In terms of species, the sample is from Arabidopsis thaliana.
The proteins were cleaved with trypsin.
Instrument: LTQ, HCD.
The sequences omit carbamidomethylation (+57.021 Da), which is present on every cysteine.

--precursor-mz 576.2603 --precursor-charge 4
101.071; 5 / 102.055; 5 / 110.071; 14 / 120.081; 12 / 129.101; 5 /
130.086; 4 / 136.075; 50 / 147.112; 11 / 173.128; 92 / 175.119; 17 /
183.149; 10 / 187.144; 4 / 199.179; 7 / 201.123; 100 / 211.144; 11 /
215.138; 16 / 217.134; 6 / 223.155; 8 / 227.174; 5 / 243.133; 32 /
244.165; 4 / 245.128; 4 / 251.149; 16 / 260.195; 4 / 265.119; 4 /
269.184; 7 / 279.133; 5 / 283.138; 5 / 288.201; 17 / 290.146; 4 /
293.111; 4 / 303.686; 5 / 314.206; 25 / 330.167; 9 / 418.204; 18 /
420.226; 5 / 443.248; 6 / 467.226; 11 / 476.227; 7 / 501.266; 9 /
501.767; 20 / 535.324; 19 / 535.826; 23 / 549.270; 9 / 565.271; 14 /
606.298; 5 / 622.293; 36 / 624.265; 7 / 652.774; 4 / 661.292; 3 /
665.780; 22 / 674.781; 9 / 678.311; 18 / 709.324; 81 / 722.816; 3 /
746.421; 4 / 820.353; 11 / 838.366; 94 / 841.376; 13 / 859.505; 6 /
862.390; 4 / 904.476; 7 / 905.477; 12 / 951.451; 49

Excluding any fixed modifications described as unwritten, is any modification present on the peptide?
No, none to report.

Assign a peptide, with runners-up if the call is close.
HLAADGNAEHCATLYEECLK (99%)

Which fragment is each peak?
{"imm(Y)": 136.075, "b(13)-H2O 2+": 665.780, "y(5)": 678.311, "b(2)": 251.149, "b(6)": 565.271, "imm(H)": 110.071, "y(6)": 841.376, "y(1)": 147.112, "y(4)": 549.270, "b(13) 2+": 674.781, "a(2)": 223.155, "b(12) 2+": 624.265, "y(3)": 420.226, "y(1)-H2O": 129.101, "b(6) 2+": 283.138, "imm(E)": 102.055, "y(2)": 260.195, "y(1)-NH3": 130.086, "b(7)-H2O": 661.292, "b(14)-NH3 2+": 722.816}
Looks chimeric with: SLIESGFGADR, 2+, precursor 576.29. Ions: y(1) 175.119, b(2) 201.123, y(2) 290.146, b(3) 314.206, y(4) 418.204, b(4) 443.248, y(6) 622.293, y(7) 709.324, y(8) 838.366, y(9) 951.451